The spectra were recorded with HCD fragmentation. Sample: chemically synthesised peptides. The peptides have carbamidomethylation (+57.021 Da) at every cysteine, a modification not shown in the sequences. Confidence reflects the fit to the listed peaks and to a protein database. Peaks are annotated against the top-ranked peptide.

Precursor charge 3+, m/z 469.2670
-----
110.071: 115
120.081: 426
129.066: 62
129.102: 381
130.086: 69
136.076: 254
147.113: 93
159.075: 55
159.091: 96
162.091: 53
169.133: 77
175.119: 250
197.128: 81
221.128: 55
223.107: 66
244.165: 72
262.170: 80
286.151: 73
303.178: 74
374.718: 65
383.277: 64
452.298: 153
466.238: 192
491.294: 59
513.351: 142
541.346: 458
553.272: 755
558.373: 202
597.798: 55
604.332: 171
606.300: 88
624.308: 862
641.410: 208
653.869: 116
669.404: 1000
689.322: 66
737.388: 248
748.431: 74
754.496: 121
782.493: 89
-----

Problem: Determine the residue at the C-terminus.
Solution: Arginine, written R.

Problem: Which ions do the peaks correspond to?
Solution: y1+ +R (175.12) | y2+ +Q (303.18) | y3+ +Y (466.24) | y4+ +S (553.27) | y5+ +A (624.31) | y6+ +I (737.39) | b3+ +RLL (383.28) | b5+ +SA (541.35) | b6+ +Q (669.40) | b7+ +I (782.49) | y2-NH3+ (286.15) | y5-H2O+ (606.30) | b4-H2O+ (452.30) | b5-H2O++ (262.17) | a5+ (513.35) | a6+ (641.41) | a7+ (754.50) | SA internal (159.08) | imm(Y) (136.08)

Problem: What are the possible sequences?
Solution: RLLSAQIASYQR
P(correct): 99%

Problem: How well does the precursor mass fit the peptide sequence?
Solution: -3.3 ppm, based on a calculated m/z of 469.2685.

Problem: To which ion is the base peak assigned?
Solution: Assignment for m/z 669.404: b6+, i.e. the first 6 residues (RLLSAQ), charge 1+.

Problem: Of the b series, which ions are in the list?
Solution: b3, b5, b6 and b7.